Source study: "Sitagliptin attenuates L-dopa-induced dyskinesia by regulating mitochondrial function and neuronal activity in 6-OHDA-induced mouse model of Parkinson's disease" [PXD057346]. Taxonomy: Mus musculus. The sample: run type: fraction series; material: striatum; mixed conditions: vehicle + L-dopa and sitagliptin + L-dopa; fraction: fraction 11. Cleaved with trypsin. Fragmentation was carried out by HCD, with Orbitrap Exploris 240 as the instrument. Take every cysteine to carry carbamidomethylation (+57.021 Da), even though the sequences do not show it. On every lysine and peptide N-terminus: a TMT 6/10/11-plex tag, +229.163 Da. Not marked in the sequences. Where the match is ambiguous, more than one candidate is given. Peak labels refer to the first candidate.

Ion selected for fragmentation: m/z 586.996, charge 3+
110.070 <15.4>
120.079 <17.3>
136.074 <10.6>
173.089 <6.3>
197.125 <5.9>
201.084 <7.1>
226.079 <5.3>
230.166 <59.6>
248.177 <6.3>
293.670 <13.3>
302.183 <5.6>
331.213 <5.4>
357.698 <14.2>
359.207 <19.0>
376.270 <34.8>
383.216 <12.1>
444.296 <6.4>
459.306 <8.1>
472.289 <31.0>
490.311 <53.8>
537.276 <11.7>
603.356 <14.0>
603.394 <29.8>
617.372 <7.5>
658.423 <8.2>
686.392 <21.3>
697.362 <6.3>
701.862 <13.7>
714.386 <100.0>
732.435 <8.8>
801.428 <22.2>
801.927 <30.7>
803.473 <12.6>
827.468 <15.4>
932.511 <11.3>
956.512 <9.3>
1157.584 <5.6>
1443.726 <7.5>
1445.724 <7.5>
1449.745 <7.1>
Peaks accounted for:
- y1 +K, 376.270
- y2 +N, 490.311
- y3 +L, 603.394
- y4 +E, 732.435
- y5 +A, 803.473
- y6 +E, 932.511
- b1 +E, 359.207
- b2 +L, 472.289
- b4 +NQ, 714.386
- b5 +I, 827.468
- b6 +E, 956.512
- b4-NH3, 697.362
- a1, 331.213
- a2, 444.296
- a4, 686.392
- internal EA-CO, 173.089
- internal EA, 201.084
- cleaved tag, 230.166
Potential peptides:
- ELNQIEAELNK	99%
Mods: only the fixed ones
Calculated mass: 1757.9929 Da
Backbone bonds with an ion: 9 of 10
Measured neutral mass: 1757.966 Da
Order taken from the database: N3-Q4